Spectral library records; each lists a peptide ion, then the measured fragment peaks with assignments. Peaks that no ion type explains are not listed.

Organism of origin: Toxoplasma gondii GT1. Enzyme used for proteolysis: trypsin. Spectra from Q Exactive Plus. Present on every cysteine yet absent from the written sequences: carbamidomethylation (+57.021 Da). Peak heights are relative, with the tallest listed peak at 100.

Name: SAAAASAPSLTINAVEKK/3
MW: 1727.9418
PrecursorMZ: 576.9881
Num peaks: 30
129.102 62 y1-H2O
130.086 16 y1-NH3
131.081 70 a2
143.081 29 internal AA
147.112 29 y1
157.097 10 internal PS-CO
159.076 93 b2
169.096 10 internal AP
173.128 13 internal SL-CO
183.113 11 internal SL-H2O
185.092 33 internal PS
201.123 12 internal SL
212.102 28 b3-H2O
214.118 10 internal AAA
215.139 11 internal LT
228.134 12 internal IN
230.113 68 b3
275.208 14 y2
283.140 34 b4-H2O
301.152 16 b4
600.354 100 y11 2+
635.868 17 y12 2+
679.388 13 y13 2+
688.394 26 y6
714.908 13 y14 2+
801.488 17 y7
902.529 33 y8
1015.612 13 y9
1102.648 16 y10
1199.698 59 y11
Reliability: 99%

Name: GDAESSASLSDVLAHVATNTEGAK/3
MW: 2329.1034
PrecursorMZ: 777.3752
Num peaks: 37
173.055 28 b2
173.091 13 internal AT
201.086 78 internal AE
216.097 10 a3
226.081 8 b3-H2O
244.092 80 b3
275.170 30 y3
288.118 12 internal AES
316.113 8 internal DAE
345.141 10 a4
355.124 11 b4-H2O
373.133 15 b4
403.182 7 internal SLSD
442.157 9 b5-H2O
505.256 9 y5
549.775 9 y11 2+
597.309 9 y12-H2O 2+
619.305 13 y6
655.858 17 y13 2+
713.374 11 y14 2+
720.353 37 y7
756.877 55 y15 2+
791.385 75 y8
813.424 45 y16 2+
856.945 86 y17 2+
890.461 65 y9
892.459 82 y18 2+
935.973 65 y19 2+
970.488 13 y20-H2O 2+
979.497 78 y20 2+
1027.515 100 y10
1035.511 9 y21-NH3 2+
1044.016 12 y21 2+
1080.537 8 y11-H2O
1098.550 66 y11
1211.636 47 y12
1512.763 14 y15
Reliability: 99%

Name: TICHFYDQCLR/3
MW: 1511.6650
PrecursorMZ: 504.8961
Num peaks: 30
110.072 21 immonium H
120.081 18 immonium F
133.043 5 immonium C(cam)
136.076 18 immonium Y
158.092 3 y1-NH3
175.119 16 y1
187.144 100 a2
197.128 3 b2-H2O
215.139 8 b2
246.126 3 internal IC-CO
257.139 4 internal HF-CO
270.102 8 internal CH-CO
274.121 8 internal IC
285.135 5 internal HF
288.202 6 y2
298.096 48 internal CH
411.178 5 internal ICH
431.204 3 y3-NH3
445.165 17 internal CHF
448.235 14 y3
512.229 4 b4
559.264 17 y4-NH3
569.757 13 y8 2+
576.291 26 y4
641.265 6 y9-NH3 2+
649.772 15 y9 2+
691.318 18 y5
854.381 27 y6
1001.448 37 y7
1138.502 3 y8
Reliability: 99%